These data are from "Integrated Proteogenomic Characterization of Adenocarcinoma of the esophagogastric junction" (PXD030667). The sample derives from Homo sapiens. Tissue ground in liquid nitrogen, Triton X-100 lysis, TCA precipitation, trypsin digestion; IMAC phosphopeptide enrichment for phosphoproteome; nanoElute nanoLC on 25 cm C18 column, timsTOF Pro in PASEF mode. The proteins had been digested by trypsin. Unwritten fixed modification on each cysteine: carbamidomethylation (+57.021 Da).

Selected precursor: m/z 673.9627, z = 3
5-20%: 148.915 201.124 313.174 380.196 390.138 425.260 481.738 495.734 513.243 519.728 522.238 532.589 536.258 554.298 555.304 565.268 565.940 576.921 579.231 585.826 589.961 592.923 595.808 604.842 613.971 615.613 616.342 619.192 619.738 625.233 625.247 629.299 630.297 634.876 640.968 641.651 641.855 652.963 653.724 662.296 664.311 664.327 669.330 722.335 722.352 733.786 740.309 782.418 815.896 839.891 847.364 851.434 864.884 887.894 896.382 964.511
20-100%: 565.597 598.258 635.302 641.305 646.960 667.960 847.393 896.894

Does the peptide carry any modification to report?
Yes. What should be reported: oxidation on M4 and phosphorylation on S10.

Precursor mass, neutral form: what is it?
By the relation M = (m/z − 1.00728) × 3, M is 2018.866 Da.

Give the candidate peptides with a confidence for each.
#1 EVSM[Oxidation]DDHKLS[Phospho]LDELHR (0.99)

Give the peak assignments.
a2+ (201.12); y3+ (425.26); y4+ (554.30); y9++ (595.81); b10++ (619.74); prec-H3PO4+++ (641.31); y10++ (664.33); prec-H2O+++ (667.96); y5+ (669.33); b12++ (733.79); y6+ (782.42); y14-H3PO4++ (847.39); y7-H3PO4+ (851.43); y14-NH3++ (887.89); y14++ (896.38); y8-H3PO4+ (964.51)

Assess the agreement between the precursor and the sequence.
That is an error of -5.2 ppm, since the calculated m/z is 673.9662.

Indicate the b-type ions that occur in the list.
b10 and b12.

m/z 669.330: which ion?
The signal at m/z 669.330 corresponds to y5+, namely the last 5 residues (DELHR), charge 1+.